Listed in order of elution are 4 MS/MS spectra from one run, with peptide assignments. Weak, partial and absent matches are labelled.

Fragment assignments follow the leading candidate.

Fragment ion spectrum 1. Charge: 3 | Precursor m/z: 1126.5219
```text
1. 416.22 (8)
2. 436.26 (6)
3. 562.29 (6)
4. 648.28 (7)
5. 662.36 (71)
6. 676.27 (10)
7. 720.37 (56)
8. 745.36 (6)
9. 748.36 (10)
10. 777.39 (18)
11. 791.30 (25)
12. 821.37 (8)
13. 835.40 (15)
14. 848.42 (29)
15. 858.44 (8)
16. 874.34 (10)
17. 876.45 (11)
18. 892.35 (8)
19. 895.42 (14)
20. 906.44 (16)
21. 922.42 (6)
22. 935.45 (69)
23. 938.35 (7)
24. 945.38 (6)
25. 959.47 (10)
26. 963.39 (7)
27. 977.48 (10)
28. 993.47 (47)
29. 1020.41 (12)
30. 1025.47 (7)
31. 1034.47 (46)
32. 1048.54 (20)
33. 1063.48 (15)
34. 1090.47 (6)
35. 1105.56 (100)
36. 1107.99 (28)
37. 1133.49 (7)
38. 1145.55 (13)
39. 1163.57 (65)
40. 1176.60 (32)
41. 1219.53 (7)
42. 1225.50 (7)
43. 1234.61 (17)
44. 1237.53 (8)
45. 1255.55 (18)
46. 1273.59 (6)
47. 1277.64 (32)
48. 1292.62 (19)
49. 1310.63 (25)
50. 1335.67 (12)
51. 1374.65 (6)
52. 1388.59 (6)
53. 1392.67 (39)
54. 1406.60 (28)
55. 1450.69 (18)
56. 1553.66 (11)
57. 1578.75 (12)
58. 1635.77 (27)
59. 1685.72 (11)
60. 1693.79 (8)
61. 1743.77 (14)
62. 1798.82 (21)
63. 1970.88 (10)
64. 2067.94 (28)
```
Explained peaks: {"662.36": "y6", "777.39": "y7", "848.42": "y8", "935.45": "y9", "1048.54": "y10", "1105.56": "y11", "1176.60": "y12", "1277.64": "y13", "1392.67": "y14", "1578.75": "y15", "1635.77": "y16", "1798.82": "y17", "1970.88": "y19", "2067.94": "y20", "1034.47": "y20++", "1107.99": "y21++", "416.22": "b4", "876.45": "b8", "977.48": "b9", "1163.57": "b11", "1310.63": "b12", "1374.65": "y14-H2O", "1025.47": "y20-H2O++", "745.36": "b7-H2O", "858.44": "b8-H2O", "1145.55": "b11-H2O", "1292.62": "b12-H2O", "562.29": "int. PSYLT", "676.27": "int. PGDYGW"}
ID: SVQTPSYLTGEFPGDYGWDTAGLSADPEAFAK (confidence 99%)
Mods: none; Neutral mass: 3376.544 Da

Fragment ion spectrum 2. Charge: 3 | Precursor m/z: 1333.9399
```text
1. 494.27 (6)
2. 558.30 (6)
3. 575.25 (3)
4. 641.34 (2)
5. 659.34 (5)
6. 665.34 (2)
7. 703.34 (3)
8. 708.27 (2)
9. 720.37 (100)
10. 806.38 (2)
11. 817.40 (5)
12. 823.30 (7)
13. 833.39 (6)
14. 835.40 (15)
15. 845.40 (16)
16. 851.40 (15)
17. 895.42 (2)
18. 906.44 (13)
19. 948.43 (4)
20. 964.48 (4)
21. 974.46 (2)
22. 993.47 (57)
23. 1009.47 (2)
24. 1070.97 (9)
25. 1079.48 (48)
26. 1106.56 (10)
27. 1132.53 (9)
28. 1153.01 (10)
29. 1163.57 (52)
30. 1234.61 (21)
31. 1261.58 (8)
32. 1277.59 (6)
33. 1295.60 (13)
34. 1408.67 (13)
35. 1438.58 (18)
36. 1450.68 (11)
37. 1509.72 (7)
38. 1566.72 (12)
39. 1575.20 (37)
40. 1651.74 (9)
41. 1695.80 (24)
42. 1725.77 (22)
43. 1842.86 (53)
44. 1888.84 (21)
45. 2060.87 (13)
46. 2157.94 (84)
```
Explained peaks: {"494.27": "y4", "720.37": "y6", "835.40": "y7", "906.44": "y8", "993.47": "y9", "1106.56": "y10", "1163.57": "y11", "1234.61": "y12", "1450.68": "y14", "1725.77": "y16", "1888.84": "y17", "2060.87": "y19", "2157.94": "y20", "1079.48": "y20++", "1153.01": "y21++", "1575.20": "y29++", "665.34": "b6", "851.40": "b8", "948.43": "b9", "1132.53": "b11", "1295.60": "b12", "1408.67": "b13", "1509.72": "b14", "1695.80": "b16", "1842.86": "b17", "703.34": "y6-NH3", "817.40": "y7-H2O", "659.34": "y13-H2O++", "1651.74": "y15-NH3", "1070.97": "y20-NH3++", "833.39": "b8-H2O", "1277.59": "b12-H2O", "708.27": "int. PGDYGW[Dioxidation]"}
ID: YLGPFSGEPPSYLTGEFPGDYGW[Dioxidation]DTAGLSADPETFAR (confidence 90%)
Mods: dioxidation on W23; Neutral mass: 3998.798 Da

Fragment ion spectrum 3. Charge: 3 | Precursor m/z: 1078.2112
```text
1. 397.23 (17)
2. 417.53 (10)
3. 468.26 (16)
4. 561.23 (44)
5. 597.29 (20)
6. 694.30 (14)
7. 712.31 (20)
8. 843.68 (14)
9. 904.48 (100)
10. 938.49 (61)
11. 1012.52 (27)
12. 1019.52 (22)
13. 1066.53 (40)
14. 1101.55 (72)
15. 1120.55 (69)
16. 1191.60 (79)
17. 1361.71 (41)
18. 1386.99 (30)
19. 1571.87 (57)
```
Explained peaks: {"904.48": "y8", "1019.52": "y9", "1120.55": "y10", "1191.60": "y11", "1361.71": "y13", "1066.53": "y21++", "597.29": "b6", "712.31": "b7", "938.49": "b9", "1101.55": "b10", "694.30": "b7-H2O", "561.23": "int. PGGSFD"}
ID: PLGEAEDLLYPGGSFDPLGLATDPEAFAELK (confidence 90%)
Mods: none; Neutral mass: 3231.612 Da

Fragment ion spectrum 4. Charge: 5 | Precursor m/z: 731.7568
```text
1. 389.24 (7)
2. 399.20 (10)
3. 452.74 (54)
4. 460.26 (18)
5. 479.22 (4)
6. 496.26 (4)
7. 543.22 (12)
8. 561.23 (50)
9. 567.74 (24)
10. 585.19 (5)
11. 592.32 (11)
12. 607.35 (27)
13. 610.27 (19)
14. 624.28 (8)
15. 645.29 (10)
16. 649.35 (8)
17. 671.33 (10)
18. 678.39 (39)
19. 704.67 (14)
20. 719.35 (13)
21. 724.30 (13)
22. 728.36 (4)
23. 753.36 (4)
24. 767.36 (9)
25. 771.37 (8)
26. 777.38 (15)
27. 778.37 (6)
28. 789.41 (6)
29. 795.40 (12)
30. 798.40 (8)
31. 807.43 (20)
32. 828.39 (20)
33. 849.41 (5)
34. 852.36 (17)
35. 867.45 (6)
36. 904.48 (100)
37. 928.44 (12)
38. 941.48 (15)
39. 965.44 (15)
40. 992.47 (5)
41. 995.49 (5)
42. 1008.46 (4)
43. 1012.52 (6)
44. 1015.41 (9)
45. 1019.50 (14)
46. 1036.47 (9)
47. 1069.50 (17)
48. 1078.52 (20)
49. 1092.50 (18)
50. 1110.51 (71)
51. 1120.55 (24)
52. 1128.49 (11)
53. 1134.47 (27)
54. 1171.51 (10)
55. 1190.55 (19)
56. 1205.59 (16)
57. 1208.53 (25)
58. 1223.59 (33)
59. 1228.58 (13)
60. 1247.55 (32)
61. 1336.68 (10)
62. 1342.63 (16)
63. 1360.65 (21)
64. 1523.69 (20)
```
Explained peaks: nothing assigned
ID: none found
Neutral mass: 3653.748 Da

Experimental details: Sample from Arabidopsis thaliana. Sample conditions: strain: Col-0; time: 2.5 weeks growth; medium: soil, 16 hour photoperiod. Digestion of the proteins employed trypsin. These spectra were measured on Q Exactive.